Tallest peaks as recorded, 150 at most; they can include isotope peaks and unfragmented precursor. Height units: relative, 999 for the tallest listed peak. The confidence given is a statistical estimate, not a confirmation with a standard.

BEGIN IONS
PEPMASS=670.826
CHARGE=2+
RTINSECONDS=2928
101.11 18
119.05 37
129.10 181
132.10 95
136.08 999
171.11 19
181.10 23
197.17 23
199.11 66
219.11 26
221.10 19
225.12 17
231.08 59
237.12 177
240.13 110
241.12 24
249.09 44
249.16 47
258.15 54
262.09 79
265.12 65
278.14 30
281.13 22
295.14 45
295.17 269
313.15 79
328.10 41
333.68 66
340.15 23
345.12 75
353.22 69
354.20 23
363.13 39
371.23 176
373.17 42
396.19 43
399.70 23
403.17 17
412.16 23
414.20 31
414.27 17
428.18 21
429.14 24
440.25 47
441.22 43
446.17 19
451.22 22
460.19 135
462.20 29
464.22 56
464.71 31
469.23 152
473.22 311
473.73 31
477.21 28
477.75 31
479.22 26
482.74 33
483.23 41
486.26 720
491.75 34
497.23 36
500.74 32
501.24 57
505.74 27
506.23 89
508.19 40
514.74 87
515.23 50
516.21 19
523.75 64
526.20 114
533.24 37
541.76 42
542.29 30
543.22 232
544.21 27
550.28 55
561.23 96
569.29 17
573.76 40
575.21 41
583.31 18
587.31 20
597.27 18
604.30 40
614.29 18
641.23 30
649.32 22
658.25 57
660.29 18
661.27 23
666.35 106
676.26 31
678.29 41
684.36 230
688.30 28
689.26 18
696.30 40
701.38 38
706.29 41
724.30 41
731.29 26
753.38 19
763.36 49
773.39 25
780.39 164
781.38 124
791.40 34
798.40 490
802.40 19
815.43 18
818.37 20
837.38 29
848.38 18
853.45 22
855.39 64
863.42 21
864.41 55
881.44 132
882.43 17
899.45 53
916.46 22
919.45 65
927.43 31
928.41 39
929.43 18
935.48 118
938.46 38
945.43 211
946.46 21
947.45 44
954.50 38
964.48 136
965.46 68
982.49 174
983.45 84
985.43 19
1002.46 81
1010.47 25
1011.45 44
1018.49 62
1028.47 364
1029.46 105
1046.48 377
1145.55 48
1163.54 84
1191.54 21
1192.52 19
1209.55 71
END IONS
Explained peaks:
132.10: y(1)
295.17: y(2)
855.39: y(7)
258.15: b(2)
371.23: b(3)
486.26: b(4)
583.31: b(5)
684.36: b(6)
798.40: b(7)
399.70: b(7)++
945.43: b(8)
473.22: b(8)++
1046.48: b(9)
523.75: b(9)++
1209.55: b(10)
791.40: y(7)-CH4SO
837.38: y(7)-H2O
240.13: b(2)-H2O
241.12: b(2)-NH3
353.22: b(3)-H2O
354.20: b(3)-NH3
469.23: b(4)-NH3
666.35: b(6)-H2O
333.68: b(6)-H2O++
780.39: b(7)-H2O
781.38: b(7)-NH3
881.44: b(8)-CH4SO
927.43: b(8)-H2O
928.41: b(8)-NH3
464.22: b(8)-H2O++
464.71: b(8)-NH3++
982.49: b(9)-CH4SO
1028.47: b(9)-H2O
1029.46: b(9)-NH3
514.74: b(9)-H2O++
515.23: b(9)-NH3++
1145.55: b(10)-CH4SO
1191.54: b(10)-H2O
1192.52: b(10)-NH3
101.11: a(1)
1018.49: a(9)
171.11: internal PT-CO
181.10: internal PT-H2O
199.11: internal PT
221.10: internal M[Oxidation]T-CO
231.08: internal M[Oxidation]T-H2O
237.12: internal TY-CO
249.09: internal M[Oxidation]T
262.09: internal NM[Oxidation]
265.12: internal TY
295.14: internal PTN-H2O
313.15: internal PTN
345.12: internal TNM[Oxidation]-H2O
363.13: internal TNM[Oxidation]
412.16: internal M[Oxidation]TY
428.18: internal DPTN
460.19: internal PTNM[Oxidation]
526.20: internal NM[Oxidation]TY
561.23: internal PTNM[Oxidation]T
724.30: internal PTNM[Oxidation]TY
136.08: imm Y
473.73: b(8)++ isotope
Possible sequences:
  KELDPTNM[Oxidation]TYI - almost certain, 99%
Matched intensity: 68%
Bonds covered: 9 of 10
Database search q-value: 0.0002
From protein: Stress-induced-phosphoprotein 1 (STIP1, P31948)
Protein's organism: Homo sapiens

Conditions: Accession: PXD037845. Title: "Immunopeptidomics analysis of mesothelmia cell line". Biological source: Homo sapiens. Cryomilled cells lysed in IGEPAL buffer; HLA-I complexes captured with W6/32 antibody, eluted with 10% acetic acid, RP-HPLC fractionated into 48 fractions concatenated to 10; nanoLC C18 Orbitrap Fusion DDA, HCD, no enzyme. Proteolytic digestion was not part of the sample preparation. Instrument = Orbitrap Fusion.